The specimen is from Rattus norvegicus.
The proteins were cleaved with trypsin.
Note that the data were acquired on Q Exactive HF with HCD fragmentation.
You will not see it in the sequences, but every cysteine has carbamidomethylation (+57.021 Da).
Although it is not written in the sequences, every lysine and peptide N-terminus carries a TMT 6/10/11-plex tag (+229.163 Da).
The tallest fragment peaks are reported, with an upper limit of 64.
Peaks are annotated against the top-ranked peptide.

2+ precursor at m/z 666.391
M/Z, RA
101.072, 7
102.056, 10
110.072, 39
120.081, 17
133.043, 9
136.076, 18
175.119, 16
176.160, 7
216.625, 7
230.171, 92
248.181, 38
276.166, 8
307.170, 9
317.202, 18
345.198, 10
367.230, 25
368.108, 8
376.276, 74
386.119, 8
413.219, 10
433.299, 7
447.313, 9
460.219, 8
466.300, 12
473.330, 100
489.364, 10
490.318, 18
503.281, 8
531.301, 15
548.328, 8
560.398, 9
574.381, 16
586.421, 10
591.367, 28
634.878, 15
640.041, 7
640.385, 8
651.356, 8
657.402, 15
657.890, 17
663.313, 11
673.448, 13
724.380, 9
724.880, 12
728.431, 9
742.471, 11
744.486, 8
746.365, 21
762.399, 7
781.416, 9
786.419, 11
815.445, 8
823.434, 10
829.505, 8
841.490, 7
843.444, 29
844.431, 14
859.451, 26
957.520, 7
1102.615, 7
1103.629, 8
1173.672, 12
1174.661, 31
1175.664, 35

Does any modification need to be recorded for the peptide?
None to report.

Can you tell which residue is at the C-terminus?
K, that is, lysine.

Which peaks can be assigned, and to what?
- y1, 376.276
- y2, 473.330
- y3, 586.421
- y5, 829.505
- b1, 317.202
- b2, 503.281
- b4, 746.365
- b5, 859.451
- E immonium, 102.056
- intact tag, 230.171

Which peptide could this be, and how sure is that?
SWNELPK (confidence 95%)

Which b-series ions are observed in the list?
b1, b2, b4 and b5.

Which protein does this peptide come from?
A-kinase anchor protein SPHKAP (Sphkap, P0C6C0), residues 435 to 441.

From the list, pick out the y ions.
y1, y2, y3 and y5.